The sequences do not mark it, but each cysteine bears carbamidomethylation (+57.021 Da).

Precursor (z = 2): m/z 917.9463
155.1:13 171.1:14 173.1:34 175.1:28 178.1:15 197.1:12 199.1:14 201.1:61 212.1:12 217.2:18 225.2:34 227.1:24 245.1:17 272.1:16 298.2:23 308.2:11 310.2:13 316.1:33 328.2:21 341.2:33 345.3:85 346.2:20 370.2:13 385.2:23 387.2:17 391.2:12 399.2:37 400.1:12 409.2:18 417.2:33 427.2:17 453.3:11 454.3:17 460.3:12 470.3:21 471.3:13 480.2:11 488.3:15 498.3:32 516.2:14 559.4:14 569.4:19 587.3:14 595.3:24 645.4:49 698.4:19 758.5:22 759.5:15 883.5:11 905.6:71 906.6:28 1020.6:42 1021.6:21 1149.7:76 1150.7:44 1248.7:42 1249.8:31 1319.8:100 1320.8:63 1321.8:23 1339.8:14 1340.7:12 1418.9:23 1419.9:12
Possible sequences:
#1 AEDTVAVEDFLGQN[Deamidated]GLR: strong
Modifications: deamidation on N14; Formula: C78H123N21O30; Mass error: +1.9 ppm; Matched intensity: 66%; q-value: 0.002; Observed mass: 1833.878 Da; Residues whose order the peaks leave open: A1-E2, G12-Q13, G15-L16
Explained peaks: {"y12": 1319.8, "y3": 345.3, "y10": 1149.7, "y8": 905.6, "y12 iso1": 1320.8, "b2": 201.1, "y6": 645.4, "y10 iso1": 1150.7, "y11": 1248.7, "y9": 1020.6, "b4-H2O": 399.2, "a2": 173.1, "b3": 316.1, "b4": 417.2, "b5-H2O": 498.3, "y11 iso1": 1249.8, "y8 iso1": 906.6, "y1": 175.1, "y13": 1418.9, "b3-H2O": 298.2, "y7": 758.5, "y9 iso1": 1021.6, "b6-H2O": 569.4, "a5": 488.3, "b5": 516.2, "a6": 559.4, "b6": 587.3, "y4": 460.3, "y13 iso1": 1419.9, "b4-H2O iso1": 400.1, "y8^2": 453.3}

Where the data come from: The sample was digested using trypsin. Note that fragmentation was by HCD. Fragment m/z values are accurate only to about 0.5.